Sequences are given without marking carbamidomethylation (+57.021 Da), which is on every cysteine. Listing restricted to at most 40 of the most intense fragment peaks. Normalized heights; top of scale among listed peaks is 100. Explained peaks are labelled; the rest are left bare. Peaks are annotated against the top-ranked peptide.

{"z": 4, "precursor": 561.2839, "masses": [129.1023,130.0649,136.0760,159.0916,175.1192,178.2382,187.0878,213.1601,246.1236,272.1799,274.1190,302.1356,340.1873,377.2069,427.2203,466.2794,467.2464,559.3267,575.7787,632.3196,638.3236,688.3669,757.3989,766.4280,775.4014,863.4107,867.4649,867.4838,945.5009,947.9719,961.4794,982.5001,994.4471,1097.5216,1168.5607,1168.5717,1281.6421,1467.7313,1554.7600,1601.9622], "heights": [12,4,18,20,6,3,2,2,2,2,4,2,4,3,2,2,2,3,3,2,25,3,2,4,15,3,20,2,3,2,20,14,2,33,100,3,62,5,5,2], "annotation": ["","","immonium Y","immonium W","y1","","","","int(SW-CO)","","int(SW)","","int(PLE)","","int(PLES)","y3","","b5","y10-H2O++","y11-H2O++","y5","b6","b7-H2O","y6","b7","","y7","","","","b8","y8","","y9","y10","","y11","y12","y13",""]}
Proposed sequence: YGKPLESWIADDTKGDYKR
Reliability: 99%
Modified residues: none | Monoisotopic mass: 2241.1066 Da | Bonds covered: 12 of 18 | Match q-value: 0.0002 | Neutral mass: 2241.106 Da | Stretches of unproven order: Y1-L5, G15-D16, Y17-K18

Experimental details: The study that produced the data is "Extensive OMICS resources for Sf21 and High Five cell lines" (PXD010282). The study covers Spodoptera frugiperda and Trichoplusia ni. Conditions of this sample: strain: High Five; material: cells; extract: tryptic peptides, high pH reversed-phase prefractionated; method: MaxQuant Andromeda peak list, HCD FTMS. Proteins were subjected to digestion with trypsin. Where isotope peaks gave a fragment's charge, it was converted to its singly charged m/z.